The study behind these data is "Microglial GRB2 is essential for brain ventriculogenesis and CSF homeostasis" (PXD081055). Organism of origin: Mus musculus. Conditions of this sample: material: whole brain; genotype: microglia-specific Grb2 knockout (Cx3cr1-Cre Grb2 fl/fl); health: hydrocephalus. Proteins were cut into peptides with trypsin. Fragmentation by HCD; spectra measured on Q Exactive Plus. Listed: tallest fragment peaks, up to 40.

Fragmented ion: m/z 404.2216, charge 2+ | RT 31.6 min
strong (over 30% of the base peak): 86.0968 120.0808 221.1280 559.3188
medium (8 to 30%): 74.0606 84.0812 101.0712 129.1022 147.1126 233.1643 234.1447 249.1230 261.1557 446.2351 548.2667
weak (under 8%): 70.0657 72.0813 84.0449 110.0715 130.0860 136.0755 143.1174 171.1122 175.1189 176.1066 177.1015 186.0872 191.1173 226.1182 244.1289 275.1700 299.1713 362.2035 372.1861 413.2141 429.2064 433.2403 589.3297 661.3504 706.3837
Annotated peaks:
- y1 +K, 147.1126
- y2 +N, 261.1557
- y4 +GQ, 446.2351
- y5 +L, 559.3188
- y6 +F, 706.3837
- b2 +TF, 249.1230
- b3 +L, 362.2035
- y1-H2O, 129.1022
- y1-NH3, 130.0860
- y2-NH3, 244.1289
- y3-NH3, 372.1861
- y4-NH3, 429.2064
- a1, 74.0606
- a2, 221.1280
- internal-LG-CO, 143.1174
- internal-LG, 171.1122
- internal-GQ, 186.0872
- internal-LGQ, 299.1713
- internal-LGQN, 413.2141
- imm(Q-NH3), 84.0449
- imm(K-NH3), 84.0812
- imm(L/I), 86.0968
- imm(Q), 101.0712
- imm(F), 120.0808
Rank 1: TFLGQNK - 99%
Formula: C36H58N10O11
Theoretical neutral mass: 806.4287 Da
Matched intensity: 78%
Bond coverage: 5 of 6
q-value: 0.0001
Protein match: Protein RUFY3 (Rufy3, Q9D394)
Residues: 121-127